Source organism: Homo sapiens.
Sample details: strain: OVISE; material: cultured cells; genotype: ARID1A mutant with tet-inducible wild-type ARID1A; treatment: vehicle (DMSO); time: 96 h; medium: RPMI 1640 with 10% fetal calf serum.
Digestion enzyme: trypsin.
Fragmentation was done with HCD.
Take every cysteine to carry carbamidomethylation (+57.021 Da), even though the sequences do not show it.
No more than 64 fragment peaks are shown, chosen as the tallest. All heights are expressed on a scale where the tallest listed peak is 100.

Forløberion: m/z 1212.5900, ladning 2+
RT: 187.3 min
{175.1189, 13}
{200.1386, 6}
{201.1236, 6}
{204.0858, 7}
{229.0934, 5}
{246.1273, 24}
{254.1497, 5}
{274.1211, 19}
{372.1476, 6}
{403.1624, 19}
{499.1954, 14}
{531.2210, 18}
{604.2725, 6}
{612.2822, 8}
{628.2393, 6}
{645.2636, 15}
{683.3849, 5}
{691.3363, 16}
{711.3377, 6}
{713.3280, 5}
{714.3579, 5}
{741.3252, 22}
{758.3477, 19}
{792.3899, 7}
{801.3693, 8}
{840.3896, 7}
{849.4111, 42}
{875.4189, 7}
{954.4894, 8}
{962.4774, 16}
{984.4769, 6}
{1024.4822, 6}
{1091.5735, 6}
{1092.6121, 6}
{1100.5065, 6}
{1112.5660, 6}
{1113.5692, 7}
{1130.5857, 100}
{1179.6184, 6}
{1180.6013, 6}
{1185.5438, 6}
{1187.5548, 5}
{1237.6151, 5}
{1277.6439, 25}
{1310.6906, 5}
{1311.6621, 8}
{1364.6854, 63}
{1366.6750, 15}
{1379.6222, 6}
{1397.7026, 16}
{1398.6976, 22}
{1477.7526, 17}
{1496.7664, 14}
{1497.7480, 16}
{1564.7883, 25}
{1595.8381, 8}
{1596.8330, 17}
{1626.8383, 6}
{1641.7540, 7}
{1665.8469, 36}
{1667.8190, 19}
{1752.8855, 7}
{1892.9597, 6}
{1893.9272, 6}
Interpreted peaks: y(6) = 691.3363, y(7) = 792.3899, y(8) = 849.4111, y(11) = 1130.5857, y(12) = 1277.6439, y(13) = 1364.6854, y(14) = 1477.7526, y(15) = 1564.7883, y(16) = 1665.8469, y(18) = 1892.9597, b(2) = 274.1211, b(3) = 403.1624, b(4) = 531.2210, b(5) = 645.2636, b(6) = 758.3477, y(11)-H2O = 1112.5660, y(11)-NH3 = 1113.5692, b(5)-NH3 = 628.2393, b(6)-NH3 = 741.3252, a(2) = 246.1273, int SI = 201.1236, int EQN = 372.1476
Best candidate: CIEQNITSISFPALGTGNMEIK selected as M+1
Confidence: 0.90
Calculated mass: 2422.1872 Da
Matched intensity: 58%
Bond coverage: 13 of 21
From protein: Protein mono-ADP-ribosyltransferase PARP9 (PARP9, Q8IXQ6)
Neutral mass: 2423.165 Da (M+1 peak)